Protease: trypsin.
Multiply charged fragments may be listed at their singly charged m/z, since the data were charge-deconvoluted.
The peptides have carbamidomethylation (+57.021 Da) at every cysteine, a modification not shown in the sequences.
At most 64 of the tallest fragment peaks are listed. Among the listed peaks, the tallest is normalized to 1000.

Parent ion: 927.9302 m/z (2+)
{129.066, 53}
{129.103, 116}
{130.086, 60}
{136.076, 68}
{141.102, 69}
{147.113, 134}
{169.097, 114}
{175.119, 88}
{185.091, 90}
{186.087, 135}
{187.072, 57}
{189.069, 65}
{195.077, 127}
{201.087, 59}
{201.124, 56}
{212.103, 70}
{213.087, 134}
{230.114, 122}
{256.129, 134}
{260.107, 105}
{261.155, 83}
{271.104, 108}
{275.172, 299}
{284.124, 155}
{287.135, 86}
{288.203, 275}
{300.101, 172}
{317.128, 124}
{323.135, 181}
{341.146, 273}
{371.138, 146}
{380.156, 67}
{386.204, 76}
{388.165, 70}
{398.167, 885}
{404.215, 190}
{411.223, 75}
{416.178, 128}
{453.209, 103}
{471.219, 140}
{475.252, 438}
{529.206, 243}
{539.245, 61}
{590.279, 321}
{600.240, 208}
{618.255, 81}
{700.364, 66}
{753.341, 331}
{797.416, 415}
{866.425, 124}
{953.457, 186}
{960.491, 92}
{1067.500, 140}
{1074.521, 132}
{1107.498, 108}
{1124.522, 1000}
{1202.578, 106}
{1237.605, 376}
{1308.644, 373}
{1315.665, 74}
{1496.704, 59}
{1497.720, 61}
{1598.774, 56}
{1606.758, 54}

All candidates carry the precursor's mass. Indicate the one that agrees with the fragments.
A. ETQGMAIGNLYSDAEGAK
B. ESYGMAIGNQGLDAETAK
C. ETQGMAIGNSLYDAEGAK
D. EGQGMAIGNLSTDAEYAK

Answer: C
Ion matches (b and y): 13 for A, 1 for B, 15 for C and 2 for D.

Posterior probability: 0.99
Peak identities:
  129.07 internal GA
  129.10 y1-H2O
  130.09 y1-NH3
  136.08 immonium Y
  147.11 y1
  186.09 internal QG
  187.07 internal DA
  189.07 internal GM
  201.09 internal AE
  201.12 y2-NH3
  212.10 internal TQ-H2O
  213.09 b2-H2O
  230.11 internal TQ
  260.11 internal GMA
  275.17 y3
  287.14 internal TQG
  317.13 internal QGM
  341.15 b3-H2O
  386.20 y4-H2O
  388.17 internal QGMA
  398.17 b4-H2O
  404.22 y4
  416.18 b4
  475.25 y5
  529.21 b5-H2O
  590.28 y6
  600.24 b6-H2O
  618.26 b6
  753.34 y7
  866.43 y8
  953.46 y9
  1067.50 y10
  1107.50 y11-NH3
  1124.52 y11
  1237.61 y12
  1308.64 y13
  1496.70 y15
  1606.76 y16-H2O